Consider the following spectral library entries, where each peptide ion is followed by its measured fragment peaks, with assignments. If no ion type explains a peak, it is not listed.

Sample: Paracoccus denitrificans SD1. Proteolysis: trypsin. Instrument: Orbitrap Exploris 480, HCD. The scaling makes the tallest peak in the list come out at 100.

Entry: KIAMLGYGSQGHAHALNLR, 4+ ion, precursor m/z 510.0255
988.541	7.6 [y9]
797.417	8.8 [y15++]
794.460	30.4 [y7]
740.874	26.1 [y14++]
731.871	9.4 [y14-H2O++]
723.428	36.1 [y6]
712.363	22.5 [y13++]
703.359	6.2 [y13-H2O++]
630.831	100.0 [y12++]
621.825	19.0 [y12-H2O++]
614.369	43.0 [b6]
602.319	27.0 [y11++]
593.312	5.2 [y11-H2O++]
586.369	34.2 [y5]
558.805	7.2 [y10++]
557.348	6.2 [b5]
550.292	16.9 [y10-NH3++]
515.330	15.7 [y4]
494.775	26.8 [y9++]
475.245	8.9 [y13+++]
466.263	14.2 [y8++]
444.265	25.4 [b4]
416.268	6.4 [a4]
402.249	15.5 [y3]
313.224	5.6 [b3]
288.203	6.8 [y2]
221.093	8.6 [int(GY)]
209.103	7.4 [int(HA)]
195.088	6.4 [int(GH)]
193.097	20.5 [int(GY-CO)]
185.128	5.6 [int(IA)]
175.119	24.1 [y1]
157.134	5.4 [int(IA-CO)]
Match confidence: 99%